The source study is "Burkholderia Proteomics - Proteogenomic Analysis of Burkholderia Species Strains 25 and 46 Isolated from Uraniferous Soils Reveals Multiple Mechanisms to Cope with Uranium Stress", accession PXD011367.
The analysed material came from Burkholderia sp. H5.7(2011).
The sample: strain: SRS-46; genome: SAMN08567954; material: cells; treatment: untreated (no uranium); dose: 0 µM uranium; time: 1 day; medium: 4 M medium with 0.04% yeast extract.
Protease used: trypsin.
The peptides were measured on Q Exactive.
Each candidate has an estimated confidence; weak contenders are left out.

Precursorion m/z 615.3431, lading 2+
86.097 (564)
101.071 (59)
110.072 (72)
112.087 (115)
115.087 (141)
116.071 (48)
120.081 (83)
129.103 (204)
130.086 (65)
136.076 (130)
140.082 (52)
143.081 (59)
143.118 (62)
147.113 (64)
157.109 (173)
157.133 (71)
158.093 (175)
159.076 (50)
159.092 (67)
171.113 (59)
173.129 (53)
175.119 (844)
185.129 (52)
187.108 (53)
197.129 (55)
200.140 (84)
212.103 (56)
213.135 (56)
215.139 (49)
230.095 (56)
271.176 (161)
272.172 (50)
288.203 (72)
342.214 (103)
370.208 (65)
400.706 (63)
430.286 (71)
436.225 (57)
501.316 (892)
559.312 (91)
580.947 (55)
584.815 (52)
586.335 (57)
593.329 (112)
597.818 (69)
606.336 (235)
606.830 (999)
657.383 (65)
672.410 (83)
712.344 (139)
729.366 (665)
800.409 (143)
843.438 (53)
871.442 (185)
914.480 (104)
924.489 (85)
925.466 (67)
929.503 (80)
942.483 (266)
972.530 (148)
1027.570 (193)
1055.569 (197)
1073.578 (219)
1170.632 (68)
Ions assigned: y1 +R = 175.119, y2 +L = 288.203, y5 +AAA = 501.316, y9 = 972.530, y10 +T = 1073.578, b6 = 729.366, b7 +A = 800.409, b7(2+) = 400.706, b8 +A = 871.442, b8(2+) = 436.225, b9 +A = 942.483, b10 +L = 1055.569, y1-H2O = 157.109, y1-NH3 = 158.093, y2-NH3 = 271.176, y3-NH3 = 342.214, b6-NH3 = 712.344, b9-NH3 = 925.466, a9 = 914.480, a10 = 1027.570, precursor-H2O(2+) = 606.336, precursor-NH3(2+) = 606.830, AA-CO internal = 115.087, AA internal = 143.081, AL-CO internal = 157.133, TG internal = 159.076, AL internal = 185.129, Imm-L/I = 86.097, Imm-R-NH3 = 112.087, Imm-W = 159.092
Candidate: RTGWLDAAALR
Assignment confidence: 98%
Competing matches: none
Modifications: none | Share of listed intensity explained: 75% | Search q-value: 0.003